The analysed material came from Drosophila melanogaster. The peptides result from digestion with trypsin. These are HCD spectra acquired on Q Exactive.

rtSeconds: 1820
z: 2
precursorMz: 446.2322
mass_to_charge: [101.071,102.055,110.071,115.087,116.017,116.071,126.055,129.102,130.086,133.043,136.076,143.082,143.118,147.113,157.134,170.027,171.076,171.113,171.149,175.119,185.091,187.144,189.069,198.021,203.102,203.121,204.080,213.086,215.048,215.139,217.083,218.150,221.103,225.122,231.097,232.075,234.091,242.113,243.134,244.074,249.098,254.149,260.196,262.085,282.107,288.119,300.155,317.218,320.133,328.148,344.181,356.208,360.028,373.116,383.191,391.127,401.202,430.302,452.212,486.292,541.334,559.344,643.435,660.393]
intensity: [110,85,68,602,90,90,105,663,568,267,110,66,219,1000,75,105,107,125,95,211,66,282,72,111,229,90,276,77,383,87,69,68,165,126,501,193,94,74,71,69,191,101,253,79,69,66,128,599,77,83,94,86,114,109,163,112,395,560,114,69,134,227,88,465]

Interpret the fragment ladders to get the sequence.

Precursor m/z = 446.2322, charge = 2+, neutral mass = 890.450 Da.

Reading from the C-terminal end, the y series starts at water plus a proton (19.018):
y1 147.113: +128.095 = K
y2 260.196: +113.083 = L/I
y3 317.218: +57.022 = G
y4 430.302: +113.084 = L/I
y5 559.344: +129.042 = E
y6 660.393: +101.049 = T
Subtracting the last y ion from MH+: 231.06 = a gap that could be A + C(+57.02)

These singly charged ions give only part of the sequence: [231.06 Da]TELGLK. Any L could be I.

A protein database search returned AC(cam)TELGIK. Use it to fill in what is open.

231.06 = AC(cam) (calculated 231.068)
Its calculated mass is 890.453 Da, and the precursor gives 890.450.

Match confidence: high
Peaks accounted for: 147.11 y1, 260.20 y2, 317.22 y3, 430.30 y4, 559.34 y5, 660.39 y6, 232.08 b2, 129.10 y1-H2O, 130.09 y1-NH3, 541.33 y5-H2O, 204.08 a2, 300.16 int ELG, 344.18 int TEL, 373.12 int C(cam)TE-H2O, 391.13 int C(cam)TE, 401.20 int TELG, 102.06 imm(E), 133.04 imm(C(cam))